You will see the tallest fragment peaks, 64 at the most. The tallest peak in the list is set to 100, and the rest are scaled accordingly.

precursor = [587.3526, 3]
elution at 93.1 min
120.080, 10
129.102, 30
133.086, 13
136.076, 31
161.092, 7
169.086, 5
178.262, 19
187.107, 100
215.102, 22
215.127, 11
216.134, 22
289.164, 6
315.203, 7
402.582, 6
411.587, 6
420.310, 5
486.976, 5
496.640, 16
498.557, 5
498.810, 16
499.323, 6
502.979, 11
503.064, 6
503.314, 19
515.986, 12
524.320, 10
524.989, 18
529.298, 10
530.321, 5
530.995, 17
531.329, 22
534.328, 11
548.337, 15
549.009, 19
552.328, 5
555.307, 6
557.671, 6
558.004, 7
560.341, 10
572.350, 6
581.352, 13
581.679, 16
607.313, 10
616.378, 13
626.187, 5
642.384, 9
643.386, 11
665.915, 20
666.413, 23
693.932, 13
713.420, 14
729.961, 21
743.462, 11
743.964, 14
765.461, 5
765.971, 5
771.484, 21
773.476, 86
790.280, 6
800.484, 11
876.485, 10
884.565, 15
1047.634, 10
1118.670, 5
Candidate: DVSKVIAYLKRLVNAA
Confidence: firm
Calculated monoisotopic mass: 1759.0356 Da | From protein: Secretogranin-2 (SCG2, P13521) | Organism: Homo sapiens
Identified fragments: 136.076 -> immonium Y | 161.092 -> y_2 | 187.107 -> a_2 | 215.102 -> b_2 | 216.134 -> internal SK | 315.203 -> internal VSK | 486.976 -> y_13+++ | 515.986 -> y_14+++ | 524.320 -> y_9++ | 529.298 -> b_5 | 549.009 -> y_15+++ | 581.352 -> prec-H2O+++ | 581.679 -> prec-NH3+++ | 616.378 -> y_11++ | 642.384 -> b_6 | 643.386 -> y_6 | 665.915 -> y_12++ | 666.413 -> y_12++ 13C | 693.932 -> b_12++ | 713.420 -> b_7 | 729.961 -> y_13++ | 743.462 -> b_13++ | 743.964 -> b_13++ 13C | 771.484 -> y_7 | 773.476 -> y_14++ | 800.484 -> b_14++ | 876.485 -> b_8 | 884.565 -> y_8 | 1047.634 -> y_9 | 1118.670 -> y_10

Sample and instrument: Species: Homo sapiens. Sample details: material: brain tumor tissue; clinical group: medulloblastoma; extract: HLA class II immunoprecipitation (Tü39 and L243). Undigested sample; no protease applied. Tandem mass spectra were obtained on Orbitrap Fusion Lumos by means of HCD fragmentation.